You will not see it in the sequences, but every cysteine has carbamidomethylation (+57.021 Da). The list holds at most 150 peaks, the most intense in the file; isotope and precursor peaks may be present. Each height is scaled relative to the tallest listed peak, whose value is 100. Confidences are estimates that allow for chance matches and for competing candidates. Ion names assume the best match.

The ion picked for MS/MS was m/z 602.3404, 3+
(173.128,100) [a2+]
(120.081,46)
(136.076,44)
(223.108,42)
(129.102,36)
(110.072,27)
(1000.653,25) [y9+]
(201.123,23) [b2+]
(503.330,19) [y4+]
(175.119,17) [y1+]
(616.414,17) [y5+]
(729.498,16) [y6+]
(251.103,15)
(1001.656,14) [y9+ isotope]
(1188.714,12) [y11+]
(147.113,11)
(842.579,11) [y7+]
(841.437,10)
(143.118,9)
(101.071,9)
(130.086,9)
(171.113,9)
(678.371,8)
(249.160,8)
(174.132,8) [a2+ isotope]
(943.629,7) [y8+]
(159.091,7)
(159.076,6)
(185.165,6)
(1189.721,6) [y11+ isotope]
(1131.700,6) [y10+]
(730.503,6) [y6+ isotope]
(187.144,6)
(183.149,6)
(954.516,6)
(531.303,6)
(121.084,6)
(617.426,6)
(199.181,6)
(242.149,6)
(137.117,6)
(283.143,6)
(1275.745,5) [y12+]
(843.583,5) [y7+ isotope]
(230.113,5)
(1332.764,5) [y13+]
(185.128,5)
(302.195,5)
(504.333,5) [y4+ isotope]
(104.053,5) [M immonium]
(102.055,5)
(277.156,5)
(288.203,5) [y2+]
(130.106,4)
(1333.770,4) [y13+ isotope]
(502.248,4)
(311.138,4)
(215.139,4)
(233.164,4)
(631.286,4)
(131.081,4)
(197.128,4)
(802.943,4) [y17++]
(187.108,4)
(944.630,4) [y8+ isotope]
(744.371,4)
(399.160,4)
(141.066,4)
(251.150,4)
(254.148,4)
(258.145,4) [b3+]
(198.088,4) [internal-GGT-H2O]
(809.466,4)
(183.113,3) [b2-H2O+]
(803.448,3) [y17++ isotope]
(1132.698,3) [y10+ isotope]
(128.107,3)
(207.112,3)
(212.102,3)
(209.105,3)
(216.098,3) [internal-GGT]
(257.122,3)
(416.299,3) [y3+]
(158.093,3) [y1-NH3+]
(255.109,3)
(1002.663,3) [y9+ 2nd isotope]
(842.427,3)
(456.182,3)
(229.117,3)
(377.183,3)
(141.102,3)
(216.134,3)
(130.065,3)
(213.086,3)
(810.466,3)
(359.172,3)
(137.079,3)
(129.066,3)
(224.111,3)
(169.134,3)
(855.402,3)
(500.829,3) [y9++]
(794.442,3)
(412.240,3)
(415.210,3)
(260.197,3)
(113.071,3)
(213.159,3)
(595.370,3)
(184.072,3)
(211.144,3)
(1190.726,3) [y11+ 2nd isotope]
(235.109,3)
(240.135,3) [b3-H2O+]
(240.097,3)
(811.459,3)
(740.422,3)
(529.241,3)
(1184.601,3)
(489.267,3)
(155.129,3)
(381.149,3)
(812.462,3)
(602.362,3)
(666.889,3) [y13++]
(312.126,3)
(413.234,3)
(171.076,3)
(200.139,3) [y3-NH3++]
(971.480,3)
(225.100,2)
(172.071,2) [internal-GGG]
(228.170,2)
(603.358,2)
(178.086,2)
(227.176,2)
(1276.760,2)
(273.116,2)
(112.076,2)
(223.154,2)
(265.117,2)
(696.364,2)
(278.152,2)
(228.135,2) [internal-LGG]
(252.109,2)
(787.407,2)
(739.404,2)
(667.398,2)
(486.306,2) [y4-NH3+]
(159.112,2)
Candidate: SLGGGTGSGMGTLLLSKIR (low); else SLGGGTGSGMGTLLISKIR (low)
The I/L forms fit the peaks equally well.
Precursor neutral mass: 1803.999 Da

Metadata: Sample source (organism): Homo sapiens. Experimental condition: material: breast tumour tissue (FFPE) spiked with super-SILAC mix. Fragmentation = HCD.